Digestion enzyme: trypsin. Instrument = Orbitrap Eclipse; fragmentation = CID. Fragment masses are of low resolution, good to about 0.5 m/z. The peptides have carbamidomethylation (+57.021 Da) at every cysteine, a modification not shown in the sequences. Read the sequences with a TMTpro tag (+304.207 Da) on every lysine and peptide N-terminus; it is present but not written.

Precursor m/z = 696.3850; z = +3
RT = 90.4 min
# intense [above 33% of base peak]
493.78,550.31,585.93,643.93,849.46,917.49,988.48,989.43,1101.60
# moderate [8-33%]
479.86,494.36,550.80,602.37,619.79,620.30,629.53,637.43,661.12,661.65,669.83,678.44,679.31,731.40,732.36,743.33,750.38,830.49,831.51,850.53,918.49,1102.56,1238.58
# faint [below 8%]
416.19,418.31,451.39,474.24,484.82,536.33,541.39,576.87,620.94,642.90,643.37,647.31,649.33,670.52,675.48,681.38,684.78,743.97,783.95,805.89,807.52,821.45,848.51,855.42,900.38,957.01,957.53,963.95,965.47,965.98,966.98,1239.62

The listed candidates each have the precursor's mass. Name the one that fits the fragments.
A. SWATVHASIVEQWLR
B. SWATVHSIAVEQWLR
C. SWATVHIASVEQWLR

Which one? C, SWATVHIASVEQWLR.

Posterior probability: 99%
Ions assigned: y8+ (988.48), b6++ (493.78), b8++ (585.93), b5+ (849.46), y7+ (917.49), y9+ (1101.60), y8+ M+1 (989.43), y11++ or b10-H2O++ (669.83), y5+ (731.40), y10++ (619.79), b7++ (550.80), y7+ M+1 (918.49), b9++ (629.53), b5-H2O+ (831.51), y9+ M+1 (1102.56), b4+ (750.38), b5+ M+1 (850.53), y6+ (830.49), y4+ (602.37), y10+ (1238.58), b11++ (743.33), b3+ (649.33), b12++ (807.52), b14++ (957.01), y14++ (848.51), y10+ M+1 (1239.62), a5+ (821.45), y3+ (474.24), b8-H2O++ (576.87)